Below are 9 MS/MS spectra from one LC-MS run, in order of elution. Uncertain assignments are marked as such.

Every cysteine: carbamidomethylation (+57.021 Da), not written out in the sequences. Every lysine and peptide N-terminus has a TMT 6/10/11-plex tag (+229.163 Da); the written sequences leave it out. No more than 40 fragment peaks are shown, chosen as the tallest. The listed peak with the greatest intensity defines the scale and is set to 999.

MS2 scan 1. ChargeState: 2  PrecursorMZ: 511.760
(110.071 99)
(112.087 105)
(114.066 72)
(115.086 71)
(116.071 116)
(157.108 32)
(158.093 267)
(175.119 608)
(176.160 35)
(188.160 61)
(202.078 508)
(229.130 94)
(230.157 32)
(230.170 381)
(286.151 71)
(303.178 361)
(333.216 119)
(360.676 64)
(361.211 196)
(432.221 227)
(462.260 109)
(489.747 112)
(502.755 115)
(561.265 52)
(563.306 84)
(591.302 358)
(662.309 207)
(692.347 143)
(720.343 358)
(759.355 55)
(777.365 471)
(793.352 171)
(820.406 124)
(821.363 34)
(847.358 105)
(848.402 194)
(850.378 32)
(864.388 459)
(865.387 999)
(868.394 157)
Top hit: MTEEGAR
Probability: 0.95
Peaks accounted for:
175.119: y1
777.365: b5
230.170: intact tag
303.178: y3
720.343: b4
591.302: b3
158.093: y1-17
432.221: y4
662.309: y6
361.211: b1
848.402: b6
692.347: a4
820.406: a6
333.216: a1
502.755: parent-18(2+)
462.260: b2
112.087: immonium R-17
229.130: y2-17
563.306: a3
286.151: y3-17
759.355: b5-18
561.265: y5
157.108: y1-18

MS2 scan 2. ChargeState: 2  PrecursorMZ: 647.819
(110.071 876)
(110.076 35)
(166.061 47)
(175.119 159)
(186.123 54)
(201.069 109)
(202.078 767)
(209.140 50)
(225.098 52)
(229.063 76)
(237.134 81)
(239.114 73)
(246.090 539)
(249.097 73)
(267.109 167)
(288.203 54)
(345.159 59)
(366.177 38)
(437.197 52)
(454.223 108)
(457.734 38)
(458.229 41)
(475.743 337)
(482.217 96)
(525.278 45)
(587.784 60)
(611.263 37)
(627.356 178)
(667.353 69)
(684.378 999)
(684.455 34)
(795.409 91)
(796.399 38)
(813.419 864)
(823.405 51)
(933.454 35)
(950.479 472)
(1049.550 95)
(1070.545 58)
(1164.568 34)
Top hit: none found

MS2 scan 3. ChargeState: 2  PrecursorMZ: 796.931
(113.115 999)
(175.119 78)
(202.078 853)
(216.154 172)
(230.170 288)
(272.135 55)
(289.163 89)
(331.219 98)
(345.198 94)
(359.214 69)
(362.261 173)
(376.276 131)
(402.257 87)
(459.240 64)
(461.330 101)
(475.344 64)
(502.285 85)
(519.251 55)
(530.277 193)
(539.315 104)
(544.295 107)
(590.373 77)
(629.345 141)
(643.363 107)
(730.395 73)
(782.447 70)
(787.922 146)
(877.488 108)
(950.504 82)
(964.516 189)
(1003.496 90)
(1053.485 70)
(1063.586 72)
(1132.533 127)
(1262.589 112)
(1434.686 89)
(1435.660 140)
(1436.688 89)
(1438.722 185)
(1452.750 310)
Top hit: ENGVSGSEEVK
Probability: 0.90
Peaks accounted for:
230.170: intact tag
530.277: b3
964.516: y7
787.922: parent-18(2+)
629.345: b4
376.276: y1
877.488: y6
331.219: a1
502.285: a3
1063.586: y8
359.214: b1
475.344: y2

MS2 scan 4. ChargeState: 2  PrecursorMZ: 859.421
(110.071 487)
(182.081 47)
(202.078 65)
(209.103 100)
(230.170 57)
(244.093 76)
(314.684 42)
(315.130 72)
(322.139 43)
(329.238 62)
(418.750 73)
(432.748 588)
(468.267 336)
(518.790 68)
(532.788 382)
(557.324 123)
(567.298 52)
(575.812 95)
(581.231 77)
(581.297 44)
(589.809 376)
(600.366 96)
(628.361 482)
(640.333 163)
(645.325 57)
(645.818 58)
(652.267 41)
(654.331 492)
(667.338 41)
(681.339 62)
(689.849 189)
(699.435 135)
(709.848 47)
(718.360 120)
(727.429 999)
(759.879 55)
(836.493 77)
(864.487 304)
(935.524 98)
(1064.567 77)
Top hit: no reliable match

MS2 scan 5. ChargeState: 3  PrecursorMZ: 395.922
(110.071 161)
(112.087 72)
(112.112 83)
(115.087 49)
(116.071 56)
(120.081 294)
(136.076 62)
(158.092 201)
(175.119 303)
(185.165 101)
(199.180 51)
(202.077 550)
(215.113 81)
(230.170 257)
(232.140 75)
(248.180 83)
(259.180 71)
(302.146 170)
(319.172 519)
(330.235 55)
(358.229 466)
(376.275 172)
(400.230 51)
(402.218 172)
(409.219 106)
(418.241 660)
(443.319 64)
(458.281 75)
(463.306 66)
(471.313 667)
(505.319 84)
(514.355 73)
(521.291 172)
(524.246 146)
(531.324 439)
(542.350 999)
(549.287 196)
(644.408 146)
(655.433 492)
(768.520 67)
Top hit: QLALLVSGR
Probability: 0.70
Alternative assignments: QLAILVSGR - 0.25
Leucine and isoleucine cannot be told apart here.
Peaks accounted for for the leading candidate:
542.350: b3
471.313: b2
418.241: y4
319.172: y3
655.433: b4
358.229: b1
531.324: y5
175.119: y1
230.170: intact tag
158.092: y1-17
302.146: y3-17
644.408: y6
215.113: y2-17
232.140: y2
514.355: a3
112.087: immonium R-17
768.520: b5
443.319: a2
330.235: a1
400.230: y4-18

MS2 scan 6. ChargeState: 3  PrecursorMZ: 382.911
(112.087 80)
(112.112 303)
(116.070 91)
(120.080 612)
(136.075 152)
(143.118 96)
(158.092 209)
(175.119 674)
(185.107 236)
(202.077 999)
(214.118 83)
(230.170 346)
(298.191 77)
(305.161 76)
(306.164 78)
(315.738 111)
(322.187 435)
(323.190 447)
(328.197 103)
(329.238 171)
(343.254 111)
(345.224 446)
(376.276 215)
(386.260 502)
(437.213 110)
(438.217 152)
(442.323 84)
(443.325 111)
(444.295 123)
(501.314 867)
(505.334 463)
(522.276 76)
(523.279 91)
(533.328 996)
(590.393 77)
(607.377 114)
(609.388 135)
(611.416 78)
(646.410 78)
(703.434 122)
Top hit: VGFIGVGLR
Probability: 0.95
Peaks accounted for:
533.328: b3
501.314: y5
175.119: y1
120.080: immonium F
386.260: b2
505.334: a3
345.224: y3
230.170: intact tag
158.092: y1-17
329.238: b1
444.295: y4
703.434: b5
328.197: y3-17
214.118: internal GVG
112.087: immonium R-17
646.410: b4

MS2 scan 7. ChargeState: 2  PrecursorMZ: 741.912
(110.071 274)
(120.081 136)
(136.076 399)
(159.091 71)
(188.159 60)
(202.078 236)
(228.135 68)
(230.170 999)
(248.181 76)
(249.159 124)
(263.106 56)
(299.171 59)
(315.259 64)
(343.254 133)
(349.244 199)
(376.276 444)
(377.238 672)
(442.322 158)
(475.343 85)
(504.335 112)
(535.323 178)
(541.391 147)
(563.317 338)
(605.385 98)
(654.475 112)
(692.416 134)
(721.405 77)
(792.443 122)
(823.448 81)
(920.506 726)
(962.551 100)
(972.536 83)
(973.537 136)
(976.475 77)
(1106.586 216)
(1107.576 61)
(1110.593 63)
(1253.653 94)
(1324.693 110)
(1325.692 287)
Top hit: FWPMSTQK
Probability: 0.99
Peaks accounted for:
230.170: intact tag
920.506: y6
377.238: b1
376.276: y1
563.317: b2
1106.586: y7
349.244: a1
535.323: a2
120.081: immonium F
692.416: y4
504.335: y2
605.385: y3
823.448: y5
159.091: immonium W

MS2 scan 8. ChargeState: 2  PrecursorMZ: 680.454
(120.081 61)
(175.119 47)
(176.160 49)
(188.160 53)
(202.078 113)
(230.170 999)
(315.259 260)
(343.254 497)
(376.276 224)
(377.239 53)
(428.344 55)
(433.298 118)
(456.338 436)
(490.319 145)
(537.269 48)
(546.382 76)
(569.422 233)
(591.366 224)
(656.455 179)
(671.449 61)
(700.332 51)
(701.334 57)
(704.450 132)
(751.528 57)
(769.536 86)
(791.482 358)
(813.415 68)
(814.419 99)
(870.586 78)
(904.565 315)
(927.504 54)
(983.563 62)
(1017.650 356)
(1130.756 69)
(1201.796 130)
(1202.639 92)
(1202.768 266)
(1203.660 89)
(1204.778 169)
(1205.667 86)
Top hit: IIISLTNK
Probability: 0.80
Alternative assignments: IILSITNK - 0.15
Leucine and isoleucine cannot be told apart here.
Peaks accounted for for the leading candidate:
230.170: intact tag
343.254: b1
456.338: b2
791.482: y5
1017.650: y7
904.565: y6
315.259: a1
569.422: b3
591.366: y3
376.276: y1
656.455: b4
490.319: y2
704.450: y4
769.536: b5
870.586: b6
671.449: parent-18(2+)
751.528: b5-18
428.344: a2

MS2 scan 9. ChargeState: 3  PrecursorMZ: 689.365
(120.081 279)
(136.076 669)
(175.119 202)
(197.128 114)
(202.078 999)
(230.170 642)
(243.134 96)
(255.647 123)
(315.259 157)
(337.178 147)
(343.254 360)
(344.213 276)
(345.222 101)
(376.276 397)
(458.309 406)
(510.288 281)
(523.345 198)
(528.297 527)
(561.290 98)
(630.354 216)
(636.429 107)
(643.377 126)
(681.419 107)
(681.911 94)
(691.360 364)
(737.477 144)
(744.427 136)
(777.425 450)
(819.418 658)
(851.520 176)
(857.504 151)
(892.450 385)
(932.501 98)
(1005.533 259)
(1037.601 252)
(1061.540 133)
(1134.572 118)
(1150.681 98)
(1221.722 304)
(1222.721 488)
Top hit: NPSYQLEIDFGDLGIR
Probability: 0.99
Peaks accounted for:
136.076: immonium Y
819.418: b5
230.170: intact tag
528.297: b3
777.425: y7
458.309: y4
892.450: y8
691.360: b4
510.288: b3-18
120.081: immonium F
344.213: b1
1005.533: y9
630.354: y6
175.119: y1
1061.540: b7
1134.572: y10
345.222: y3
932.501: b6
243.134: internal LE

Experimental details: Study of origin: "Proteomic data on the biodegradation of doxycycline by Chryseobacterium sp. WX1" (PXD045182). The sample was sourced from Chryseobacterium sp. P567. Conditions of this sample: strain: WX1; material: cells; time: 24 h; medium: doxycycline degradation medium. Proteolysis was carried out with trypsin. Recorded with HCD fragmentation (instrument: Orbitrap Exploris 480).